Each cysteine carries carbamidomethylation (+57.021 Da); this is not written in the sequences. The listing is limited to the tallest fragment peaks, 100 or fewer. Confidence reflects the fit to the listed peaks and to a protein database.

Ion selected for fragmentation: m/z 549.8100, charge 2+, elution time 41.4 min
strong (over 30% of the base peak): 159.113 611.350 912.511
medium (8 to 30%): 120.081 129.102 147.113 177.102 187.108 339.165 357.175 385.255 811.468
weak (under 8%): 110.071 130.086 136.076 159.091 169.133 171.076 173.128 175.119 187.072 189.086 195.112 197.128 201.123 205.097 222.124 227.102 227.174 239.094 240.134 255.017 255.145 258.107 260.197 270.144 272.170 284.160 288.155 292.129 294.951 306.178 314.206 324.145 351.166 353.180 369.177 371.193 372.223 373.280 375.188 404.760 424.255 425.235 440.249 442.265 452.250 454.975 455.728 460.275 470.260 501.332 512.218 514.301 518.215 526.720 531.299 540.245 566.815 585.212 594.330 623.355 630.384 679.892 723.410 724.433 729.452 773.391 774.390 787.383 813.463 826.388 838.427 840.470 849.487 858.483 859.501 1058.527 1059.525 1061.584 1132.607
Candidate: SVTSIPEIPR, probability 0.99
Modified residues: none
Elemental formula: C48H83N13O16
Explained intensity: 56%
Cleavages seen: 8 of 9
Observed mass: 1097.605 Da
Order not fixed by the main ion series: S1-V2
Ion assignments: y5 = 611.350; a2 = 159.113; y8 = 912.511; b2 = 187.108; b4-H2O = 357.175; y7 = 811.468; y3 = 385.255; y6 = 724.433; b5-H2O = 470.260; y5^2+ = 306.178; y2 = 272.170; b3 = 288.155; VT internal = 201.123; y2-NH3 = 255.145; VT-CO internal = 173.128; y1 = 175.119; TS internal = 189.086; PE internal = 227.102; b3-H2O = 270.144; TS-H2O internal = 171.076; b4 = 375.188; y5-NH3 = 594.330; y4 = 514.301

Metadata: Source organism: Homo sapiens. Ions fragmented via HCD.